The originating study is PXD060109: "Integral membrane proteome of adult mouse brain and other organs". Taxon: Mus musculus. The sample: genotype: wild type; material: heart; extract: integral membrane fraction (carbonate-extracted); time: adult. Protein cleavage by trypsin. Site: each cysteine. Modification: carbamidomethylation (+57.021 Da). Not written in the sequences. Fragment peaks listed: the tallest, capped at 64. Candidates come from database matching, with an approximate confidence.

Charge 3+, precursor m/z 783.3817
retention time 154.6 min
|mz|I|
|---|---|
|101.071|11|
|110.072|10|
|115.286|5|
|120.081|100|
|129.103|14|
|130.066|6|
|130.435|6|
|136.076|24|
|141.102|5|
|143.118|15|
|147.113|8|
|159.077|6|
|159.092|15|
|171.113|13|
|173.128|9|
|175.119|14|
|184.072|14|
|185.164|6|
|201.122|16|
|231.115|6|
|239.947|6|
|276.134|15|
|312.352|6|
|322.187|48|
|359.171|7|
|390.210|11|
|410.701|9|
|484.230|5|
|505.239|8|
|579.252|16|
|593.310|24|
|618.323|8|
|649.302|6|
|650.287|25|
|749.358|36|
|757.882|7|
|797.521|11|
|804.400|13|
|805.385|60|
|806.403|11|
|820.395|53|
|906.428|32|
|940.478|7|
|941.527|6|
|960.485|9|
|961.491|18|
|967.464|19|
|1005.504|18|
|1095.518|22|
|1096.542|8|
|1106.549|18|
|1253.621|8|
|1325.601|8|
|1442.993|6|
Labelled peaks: 175.12 [y1+ +R], 322.19 [y2+ +F], 593.31 [y5+ +GVD], 805.39 [y7+ +PD], 906.43 [y8+ +T], 1005.50 [y9+ +V], 1106.55 [y10+ +T], 1253.62 [y11+ +F], 579.25 [b5+], 650.29 [b6+ +A], 749.36 [b7+ +V], 820.40 [b8+ +A], 410.70 [b8++], 967.46 [b9+ +F], 484.23 [b9++], 1095.52 [b10+ +Q], 940.48 [y17-H2O++], 143.12 [internal AV-CO], 171.11 [internal AV], 173.13 [internal TV-CO], 201.12 [internal TV], 276.13 [internal FQ], 101.07 [imm Q], 110.07 [imm H], 120.08 [imm F]
Candidate peptides:
1. (+42.01)-AEAHQAVAFQFTVTPDGVDFR - very strong
Modified residues: acetylation on the N-terminus | Theoretical neutral mass: 2347.1233 Da | Explained intensity: 70% | Bond coverage: 13 of 20 | Protein's organism: Mus musculus | Observed mass: 2347.123 Da